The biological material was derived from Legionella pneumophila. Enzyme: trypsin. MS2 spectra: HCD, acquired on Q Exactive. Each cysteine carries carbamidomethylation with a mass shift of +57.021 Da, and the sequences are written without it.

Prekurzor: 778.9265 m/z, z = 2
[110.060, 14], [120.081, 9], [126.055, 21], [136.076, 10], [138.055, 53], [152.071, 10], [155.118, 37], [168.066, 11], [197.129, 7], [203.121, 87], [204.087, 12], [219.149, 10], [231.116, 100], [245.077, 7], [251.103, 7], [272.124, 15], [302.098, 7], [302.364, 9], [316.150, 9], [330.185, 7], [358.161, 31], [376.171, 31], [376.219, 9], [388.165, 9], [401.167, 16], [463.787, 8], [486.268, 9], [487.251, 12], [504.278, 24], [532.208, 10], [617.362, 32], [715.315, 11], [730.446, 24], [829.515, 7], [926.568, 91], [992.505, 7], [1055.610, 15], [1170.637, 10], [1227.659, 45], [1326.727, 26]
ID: VMVGDEPVIIQQTK
Confidence in the match: 0.99
Not ruled out: none found
Monoisotopic mass: 1555.8280 Da
Precursor error: +6.7 ppm
Backbone bonds with an ion: 10 of 13
Order not fixed by the main ion series: V1-M2, Q12-K14
Peak labels: y3 376.219; y4 504.278; y5 617.362; y6 730.446; y7 829.515; y8 926.568; y8(2+) 463.787; y9 1055.610; y10 1170.637; y11 1227.659; y12 1326.727; b2 231.116; b3 330.185; y4-H2O 486.268; y4-NH3 487.251; a2 203.121; int(PV) 197.129; int(DE) 245.077; int(VGD) 272.124; int(GDE) 302.098; int(VGDE) 401.167